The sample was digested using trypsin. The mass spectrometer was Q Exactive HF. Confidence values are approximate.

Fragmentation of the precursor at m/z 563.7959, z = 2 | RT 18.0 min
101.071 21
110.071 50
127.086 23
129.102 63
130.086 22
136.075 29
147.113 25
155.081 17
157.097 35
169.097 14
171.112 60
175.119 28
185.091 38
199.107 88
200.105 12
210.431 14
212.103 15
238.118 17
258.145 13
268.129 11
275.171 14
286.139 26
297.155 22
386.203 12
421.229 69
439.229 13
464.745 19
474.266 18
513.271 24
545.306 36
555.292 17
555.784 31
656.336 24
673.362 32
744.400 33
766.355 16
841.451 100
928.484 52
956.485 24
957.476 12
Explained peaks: y1 +K at 147.113 | y2 +Q at 275.171 | y4 +AQ at 474.266 | y5 +A at 545.306 | y6 +Q at 673.362 | y7 +A at 744.400 | y8 +P at 841.451 | y8++ at 421.229 | y9 +S at 928.484 | y9++ at 464.745 | y10++ +P at 513.271 | b2 +TP at 199.107 | b3 +S at 286.139 | y1-H2O at 129.102 | y1-NH3 at 130.086 | y3-NH3 at 386.203 | y6-NH3 at 656.336 | b3-H2O at 268.129 | a2 at 171.112 | a3 at 258.145 | internal PS-CO at 157.097 | internal PA at 169.097 | internal PS at 185.091 | internal PAQ at 297.155 | internal PAQAA at 439.229 | imm Q at 101.071
Peptide candidates:
* TPSPAQAAQQK (99%)
Elemental formula: C47H79N15O17 | Monoisotopic mass: 1125.5778 Da | Explained intensity: 74% | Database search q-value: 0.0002